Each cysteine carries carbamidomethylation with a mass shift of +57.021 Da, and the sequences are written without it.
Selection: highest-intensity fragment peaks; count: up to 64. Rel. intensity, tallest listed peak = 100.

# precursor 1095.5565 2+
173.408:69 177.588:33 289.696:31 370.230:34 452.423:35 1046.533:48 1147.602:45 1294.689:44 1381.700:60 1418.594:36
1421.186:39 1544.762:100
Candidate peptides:
* LAGYQIYSFTSATAELDALR: good
Elemental formula: C99H152N24O32
Mass error: -0.9 ppm
Matched intensity: 52%
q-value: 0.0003
Measured neutral mass: 2189.098 Da
Residues whose order the peaks leave open: L1-I6, S11-R20
What each peak is: 1046.53 (y_10), 1147.60 (y_11), 1294.69 (y_12), 1381.70 (y_13), 1544.76 (y_14)

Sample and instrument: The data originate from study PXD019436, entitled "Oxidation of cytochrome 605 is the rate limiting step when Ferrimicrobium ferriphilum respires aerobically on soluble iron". Sample origin: Ferrimicrobium acidiphilum DSM 19497. Conditions of this sample: strain: DSM 19497; material: cells. Protease used: trypsin. Fragmentation by HCD; spectra measured on Orbitrap Fusion.